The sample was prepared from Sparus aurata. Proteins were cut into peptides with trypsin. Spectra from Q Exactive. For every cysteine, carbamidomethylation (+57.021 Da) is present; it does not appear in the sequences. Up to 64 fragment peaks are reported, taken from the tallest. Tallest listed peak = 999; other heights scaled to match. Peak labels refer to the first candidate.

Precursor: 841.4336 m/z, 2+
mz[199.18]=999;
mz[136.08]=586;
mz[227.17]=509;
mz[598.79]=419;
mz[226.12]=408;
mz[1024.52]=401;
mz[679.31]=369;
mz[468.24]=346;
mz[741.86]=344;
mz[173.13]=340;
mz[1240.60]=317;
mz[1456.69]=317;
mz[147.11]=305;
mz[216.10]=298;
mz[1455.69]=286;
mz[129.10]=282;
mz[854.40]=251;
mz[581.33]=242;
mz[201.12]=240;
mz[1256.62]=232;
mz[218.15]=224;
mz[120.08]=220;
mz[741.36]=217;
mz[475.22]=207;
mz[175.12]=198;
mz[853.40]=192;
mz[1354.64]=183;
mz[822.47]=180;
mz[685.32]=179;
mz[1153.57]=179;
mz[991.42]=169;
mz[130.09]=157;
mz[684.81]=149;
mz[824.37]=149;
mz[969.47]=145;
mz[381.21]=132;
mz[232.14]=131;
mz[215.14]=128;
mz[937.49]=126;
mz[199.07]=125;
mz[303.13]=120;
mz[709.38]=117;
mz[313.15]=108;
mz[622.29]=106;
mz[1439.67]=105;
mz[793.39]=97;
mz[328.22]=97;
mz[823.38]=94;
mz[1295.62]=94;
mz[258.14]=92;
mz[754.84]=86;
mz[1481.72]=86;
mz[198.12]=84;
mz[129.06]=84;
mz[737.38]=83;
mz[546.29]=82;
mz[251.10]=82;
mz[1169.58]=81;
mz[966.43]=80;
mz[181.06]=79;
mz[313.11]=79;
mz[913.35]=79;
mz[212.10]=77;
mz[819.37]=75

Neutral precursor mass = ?
Neutral mass: 1680.853 Da; formula: (m/z − 1.00728) × 2.

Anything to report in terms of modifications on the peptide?
None.

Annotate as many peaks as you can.
147.11 [y1]; 218.15 [y2]; 381.21 [y3]; 468.24 [y4]; 581.33 [y5]; 709.38 [y6]; 822.47 [y7]; 937.49 [y8]; 1024.52 [y9]; 1153.57 [y10]; 1240.60 [y11]; 1354.64 [y12]; 1455.69 [y13]; 227.17 [b2]; 328.22 [b3]; 129.10 [y1-H2O]; 130.09 [y1-NH3]; 201.12 [y2-NH3]; 199.18 [a2]; 215.14 [int. IT]; 216.10 [int. TN]; 251.10 [int. SY]; 303.13 [int. TNS]; 136.08 [imm Y]; 1456.69 [y13+i]

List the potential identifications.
{"LITNSESDLQLSYAK": "firm"}

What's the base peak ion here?
That peak, m/z 199.18, is a2: the first 2 residues (LI), charge 1+, minus CO.